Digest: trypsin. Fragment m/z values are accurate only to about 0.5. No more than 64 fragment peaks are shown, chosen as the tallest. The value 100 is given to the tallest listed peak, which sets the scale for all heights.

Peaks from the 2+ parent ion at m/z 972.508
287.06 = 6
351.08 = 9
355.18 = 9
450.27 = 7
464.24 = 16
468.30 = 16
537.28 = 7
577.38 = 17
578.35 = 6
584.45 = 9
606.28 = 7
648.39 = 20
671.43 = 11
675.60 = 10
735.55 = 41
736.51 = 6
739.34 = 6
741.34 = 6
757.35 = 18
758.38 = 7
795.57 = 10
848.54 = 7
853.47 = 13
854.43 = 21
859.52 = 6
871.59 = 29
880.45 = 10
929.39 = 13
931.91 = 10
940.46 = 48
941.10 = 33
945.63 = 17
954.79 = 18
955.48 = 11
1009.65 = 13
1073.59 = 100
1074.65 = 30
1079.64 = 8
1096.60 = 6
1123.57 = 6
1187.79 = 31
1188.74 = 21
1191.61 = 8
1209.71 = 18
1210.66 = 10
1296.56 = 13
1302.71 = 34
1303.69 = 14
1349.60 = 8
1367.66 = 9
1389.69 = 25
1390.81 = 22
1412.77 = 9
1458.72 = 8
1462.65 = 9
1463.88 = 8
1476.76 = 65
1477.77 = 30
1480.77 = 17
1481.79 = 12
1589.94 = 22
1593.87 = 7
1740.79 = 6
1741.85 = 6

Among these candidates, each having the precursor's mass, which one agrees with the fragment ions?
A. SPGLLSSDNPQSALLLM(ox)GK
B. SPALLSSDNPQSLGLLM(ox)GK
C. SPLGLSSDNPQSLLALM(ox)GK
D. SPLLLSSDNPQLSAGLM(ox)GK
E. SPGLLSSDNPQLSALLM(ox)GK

It's E: SPGLLSSDNPQLSALLM(ox)GK.

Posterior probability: 99%
Marked peaks: 351.08 y3 | 355.18 b4 | 450.27 b5-H2O | 464.24 y4 | 468.30 b5 | 537.28 b6-H2O | 577.38 y5 | 578.35 y5 isotope | 648.39 y6 | 735.55 y7 | 736.51 y7 isotope | 739.34 b8-H2O | 757.35 b8 | 758.38 b8 isotope | 795.57 y15++ | 848.54 y8 | 853.47 b9-H2O | 854.43 b9-NH3 | 871.59 b9 or y17-H2O++ | 880.45 y17++ | 940.46 a10 | 1073.59 y10 | 1074.65 y10 isotope | 1096.60 b11 | 1187.79 y11 | 1188.74 y11 isotope | 1191.61 b12-H2O | 1209.71 b12 | 1210.66 b12 isotope | 1296.56 b13 | 1302.71 y12 | 1303.69 y12 isotope | 1349.60 b14-H2O | 1367.66 b14 | 1389.69 y13 | 1390.81 y13 isotope | 1458.72 y14-H2O | 1476.76 y14 | 1477.77 y14 isotope | 1480.77 b15 | 1481.79 b15 isotope | 1589.94 y15 | 1593.87 b16 | 1740.79 b17